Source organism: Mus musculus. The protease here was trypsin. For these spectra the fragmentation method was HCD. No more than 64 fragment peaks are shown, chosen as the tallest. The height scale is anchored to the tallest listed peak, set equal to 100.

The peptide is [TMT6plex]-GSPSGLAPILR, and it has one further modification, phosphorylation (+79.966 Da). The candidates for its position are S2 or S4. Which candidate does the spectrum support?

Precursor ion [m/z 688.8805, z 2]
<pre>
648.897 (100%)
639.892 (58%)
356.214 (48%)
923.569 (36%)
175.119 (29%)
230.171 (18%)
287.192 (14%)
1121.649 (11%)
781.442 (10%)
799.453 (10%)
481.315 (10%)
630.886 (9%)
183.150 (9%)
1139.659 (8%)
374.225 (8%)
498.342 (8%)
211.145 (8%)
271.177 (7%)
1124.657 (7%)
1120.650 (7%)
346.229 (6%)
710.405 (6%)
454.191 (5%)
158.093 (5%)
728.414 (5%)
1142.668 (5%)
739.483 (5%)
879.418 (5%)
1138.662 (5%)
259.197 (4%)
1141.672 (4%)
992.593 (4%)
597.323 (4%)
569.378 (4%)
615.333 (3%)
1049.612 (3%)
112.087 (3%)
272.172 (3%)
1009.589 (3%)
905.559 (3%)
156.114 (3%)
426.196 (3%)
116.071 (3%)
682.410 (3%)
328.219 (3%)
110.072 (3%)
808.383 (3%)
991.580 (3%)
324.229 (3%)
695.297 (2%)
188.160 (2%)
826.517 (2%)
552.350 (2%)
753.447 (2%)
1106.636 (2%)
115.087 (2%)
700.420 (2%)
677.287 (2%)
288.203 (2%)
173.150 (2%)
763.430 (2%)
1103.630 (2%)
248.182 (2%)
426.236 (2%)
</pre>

A fit to b2 at 454.191, y8 at 826.517 and y9 at 923.569 is obtained with S2 and not with S4. Assigned site S2: [TMT6plex]-GS[Phospho]PSGLAPILR.

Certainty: 99%
Marked peaks: 639.892 is p-H3PO4(2+), 356.214 is b2-H3PO4, 923.569 is y9, 175.119 is y1, 230.171 is intact tag, 287.192 is b1, 781.442 is b7-H3PO4, 481.315 is y4-NH3, 183.150 is internal-PI-CO, 498.342 is y4, 211.145 is internal-PI, 271.177 is y2-NH3, 710.405 is b6-H3PO4, 454.191 is b2, 158.093 is y1-NH3, 739.483 is y7, 879.418 is b7, 259.197 is a1, 992.593 is y10-H3PO4, 597.323 is b5-H3PO4, 569.378 is y5, 112.087 is Imm-R-NH3, 905.559 is y9-H2O, 426.196 is a2, 808.383 is b6, 991.580 is b9-H3PO4, 324.229 is internal-PIL, 695.297 is b5, 826.517 is y8, 552.350 is y5-NH3, 677.287 is b5-H2O, 288.203 is y2, 426.236 is internal-PSGLA